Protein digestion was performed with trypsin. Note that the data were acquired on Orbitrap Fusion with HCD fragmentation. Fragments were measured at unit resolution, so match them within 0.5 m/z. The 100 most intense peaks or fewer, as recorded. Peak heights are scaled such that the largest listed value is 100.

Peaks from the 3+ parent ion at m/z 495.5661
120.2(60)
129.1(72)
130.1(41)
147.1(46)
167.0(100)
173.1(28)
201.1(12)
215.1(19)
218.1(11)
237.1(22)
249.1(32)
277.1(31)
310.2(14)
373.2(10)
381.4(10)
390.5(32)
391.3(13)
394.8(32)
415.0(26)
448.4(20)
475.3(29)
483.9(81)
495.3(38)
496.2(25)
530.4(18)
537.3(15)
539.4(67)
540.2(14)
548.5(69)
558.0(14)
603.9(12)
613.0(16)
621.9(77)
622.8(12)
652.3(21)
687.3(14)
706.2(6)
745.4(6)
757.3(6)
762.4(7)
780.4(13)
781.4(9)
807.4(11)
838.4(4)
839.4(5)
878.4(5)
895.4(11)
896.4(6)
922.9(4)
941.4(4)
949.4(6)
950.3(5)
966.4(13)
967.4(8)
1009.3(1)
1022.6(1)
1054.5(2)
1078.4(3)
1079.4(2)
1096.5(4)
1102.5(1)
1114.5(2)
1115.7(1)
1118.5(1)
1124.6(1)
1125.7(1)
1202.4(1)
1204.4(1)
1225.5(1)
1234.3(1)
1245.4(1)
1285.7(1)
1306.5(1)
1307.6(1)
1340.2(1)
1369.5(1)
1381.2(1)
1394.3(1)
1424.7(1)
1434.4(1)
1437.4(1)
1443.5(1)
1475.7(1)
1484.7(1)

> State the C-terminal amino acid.
That is lysine (K).

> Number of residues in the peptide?
Residues: 12.

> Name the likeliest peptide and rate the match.
[Gln->pyro-Glu]-QMFEADKDRFSK
Conf.: high

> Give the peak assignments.
120.2 is F immonium | 129.1 is y1-H2O | 147.1 is y1 | 215.1 is a2 | 373.2 is b3-NH3 | 381.4 is y3 | 390.5 is y6(2+) | 415.0 is y10(3+) | 448.4 is y7(2+) | 483.9 is y8(2+) | 537.3 is y4 | 539.4 is y9-H2O(2+) | 548.5 is y9(2+) | 613.0 is y10-H2O(2+) | 621.9 is y10(2+) | 652.3 is y5 | 687.3 is y11(2+) | 762.4 is y6-H2O | 780.4 is y6 | 878.4 is y7-NH3 | 895.4 is y7 | 896.4 is y7 isotope | 949.4 is y8-NH3 | 950.3 is y8-NH3 isotope | 966.4 is y8 | 967.4 is y8 isotope | 1078.4 is y9-NH3 | 1079.4 is y9-NH3 isotope

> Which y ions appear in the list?
y1, y3, y4, y5, y6, y7, y8, y9, y10 and y11.

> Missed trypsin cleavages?
Cleavage was missed after K7 and R9, for a total of 2.